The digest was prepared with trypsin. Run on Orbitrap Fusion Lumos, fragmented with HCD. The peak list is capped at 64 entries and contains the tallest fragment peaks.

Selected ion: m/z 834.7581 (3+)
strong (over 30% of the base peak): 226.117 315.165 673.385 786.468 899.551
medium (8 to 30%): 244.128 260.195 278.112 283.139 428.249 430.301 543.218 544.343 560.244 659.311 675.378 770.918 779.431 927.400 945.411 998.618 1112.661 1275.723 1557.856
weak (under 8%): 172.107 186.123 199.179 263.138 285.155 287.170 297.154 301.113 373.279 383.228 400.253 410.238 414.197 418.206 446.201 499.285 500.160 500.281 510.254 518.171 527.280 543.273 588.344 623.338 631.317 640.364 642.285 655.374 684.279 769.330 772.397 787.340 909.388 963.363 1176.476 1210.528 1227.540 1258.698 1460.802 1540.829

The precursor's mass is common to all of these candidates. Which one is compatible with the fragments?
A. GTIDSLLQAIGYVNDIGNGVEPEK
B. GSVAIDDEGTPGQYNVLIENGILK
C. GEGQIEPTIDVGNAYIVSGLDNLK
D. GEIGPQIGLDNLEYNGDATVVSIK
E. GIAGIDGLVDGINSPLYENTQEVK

GSVAIDDEGTPGQYNVLIENGILK (B). Ion types: b and y; matched: 1 for A, 20 for B, 1 for C, 1 for D and 1 for E.

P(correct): 0.99
Interpreted peaks: 899.551 is y8; 786.468 is y7; 673.385 is y6; 315.165 is b4; 226.117 is b3-H2O; 779.431 is y14²⁺; 1112.661 is y10; 283.139 is PGQ internal; 998.618 is y9; 659.311 is PGQYNV internal; 560.244 is PGQYN internal; 544.343 is y5; 1275.723 is y11; 1557.856 is y14; 244.128 is b3; 428.249 is b5; 260.195 is y2; 927.400 is b10-H2O; 945.411 is b10; 430.301 is y4; 278.112 is YN internal; 770.918 is y14-NH3²⁺; 410.238 is b5-H2O; 446.201 is PGQY internal; 400.253 is a5; 414.197 is IENG internal; 1227.540 is b13; 287.170 is a4; 1460.802 is y13; 655.374 is y6-H2O; 297.154 is b4-H2O; 769.330 is b8-H2O; 301.113 is ENG internal; 787.340 is b8; 285.155 is NGI internal; 543.273 is b6; 1540.829 is y14-NH3; 1258.698 is y11-NH3; 373.279 is y3